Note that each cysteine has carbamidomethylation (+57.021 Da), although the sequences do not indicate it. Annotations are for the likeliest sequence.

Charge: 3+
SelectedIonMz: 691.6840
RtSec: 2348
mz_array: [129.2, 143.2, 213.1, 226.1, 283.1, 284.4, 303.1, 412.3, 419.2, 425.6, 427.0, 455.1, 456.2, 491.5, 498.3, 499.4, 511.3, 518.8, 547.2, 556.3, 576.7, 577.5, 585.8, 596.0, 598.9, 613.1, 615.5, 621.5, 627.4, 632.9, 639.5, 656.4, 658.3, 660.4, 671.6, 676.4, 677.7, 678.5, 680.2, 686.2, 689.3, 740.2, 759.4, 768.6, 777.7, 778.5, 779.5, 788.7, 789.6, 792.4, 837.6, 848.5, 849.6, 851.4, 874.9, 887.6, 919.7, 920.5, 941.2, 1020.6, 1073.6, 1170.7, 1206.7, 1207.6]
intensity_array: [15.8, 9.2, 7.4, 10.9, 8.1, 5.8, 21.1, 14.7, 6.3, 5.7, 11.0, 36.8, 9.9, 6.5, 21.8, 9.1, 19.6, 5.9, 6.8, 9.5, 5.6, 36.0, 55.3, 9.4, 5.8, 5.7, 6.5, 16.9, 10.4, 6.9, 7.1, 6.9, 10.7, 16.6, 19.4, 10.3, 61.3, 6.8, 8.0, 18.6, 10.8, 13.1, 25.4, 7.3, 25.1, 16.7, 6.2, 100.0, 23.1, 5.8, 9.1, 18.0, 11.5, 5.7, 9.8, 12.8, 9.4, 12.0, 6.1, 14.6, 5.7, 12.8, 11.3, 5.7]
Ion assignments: 419.2 (y3), 577.5 (y5), 676.4 (y6), 777.7 (y7), 848.5 (y8), 919.7 (y9), 1020.6 (y10), 1206.7 (y12), 788.7 (y16++), 874.9 (y18++), 498.3 (b5), 792.4 (b17++), 759.4 (y7-H2O), 941.2 (b20-H2O++), 740.2 (y15++ or b16-H2O++), 499.4 (b5 iso1), 849.6 (y8 iso1)
Proposed peptides:
  (carb)-GPKGDPGSKGETAATVSAPFR [35%]
  GPKGDPGSK(carb)GETAATVSAPFR [30%]
  GPK(carb)GDPGSKGETAATVSAPFR [20%]
  another sequence or form [15%]
Localization is not certain.
Species: Methylorubrum extorquens; Precursor neutral mass: 2072.030 Da

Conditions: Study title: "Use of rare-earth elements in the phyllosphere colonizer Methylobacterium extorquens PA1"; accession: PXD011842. Species: Methylorubrum extorquens PA1. Recorded for this sample: strain: PA1; material: bacterial cells. Digestion enzyme: trypsin. Instrument = Orbitrap Fusion; fragmentation = HCD. Fragment m/z values are accurate only to about 0.5.